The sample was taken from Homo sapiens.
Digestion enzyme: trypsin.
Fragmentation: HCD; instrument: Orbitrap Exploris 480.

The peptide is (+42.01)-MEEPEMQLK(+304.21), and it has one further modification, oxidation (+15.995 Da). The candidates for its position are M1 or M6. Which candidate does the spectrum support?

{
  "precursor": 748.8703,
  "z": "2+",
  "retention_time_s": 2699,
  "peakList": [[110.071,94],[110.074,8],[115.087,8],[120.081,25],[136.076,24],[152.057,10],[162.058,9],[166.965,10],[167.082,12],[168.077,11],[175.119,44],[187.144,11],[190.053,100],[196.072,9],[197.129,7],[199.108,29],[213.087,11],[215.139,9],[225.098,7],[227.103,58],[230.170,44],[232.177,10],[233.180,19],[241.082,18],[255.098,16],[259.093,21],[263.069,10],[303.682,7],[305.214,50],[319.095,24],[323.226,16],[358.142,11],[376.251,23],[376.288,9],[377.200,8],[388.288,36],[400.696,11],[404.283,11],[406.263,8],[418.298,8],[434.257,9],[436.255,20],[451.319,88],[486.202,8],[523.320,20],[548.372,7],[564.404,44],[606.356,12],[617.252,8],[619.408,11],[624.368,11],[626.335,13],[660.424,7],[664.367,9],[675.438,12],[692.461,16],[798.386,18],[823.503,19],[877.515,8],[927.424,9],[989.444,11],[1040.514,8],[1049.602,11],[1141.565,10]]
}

The modification is assigned to M1: (+42.01)-M(+15.99)EEPEMQLK(+304.21). The modification must be on M1, not on M6, to fit b1 at 190.053, b2 at 319.095 and y4 at 823.503.

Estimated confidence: 0.99
Identified fragments: 451.319: y1, 564.404: y2, 692.461: y3, 823.503: y4, 1049.602: y6, 190.053: b1, 319.095: b2, 675.438: y3-NH3, 255.098: b2-CH4SO, 162.058: a1, 358.142: internal PEM, 486.202: internal PEMQ, 305.214: whole tag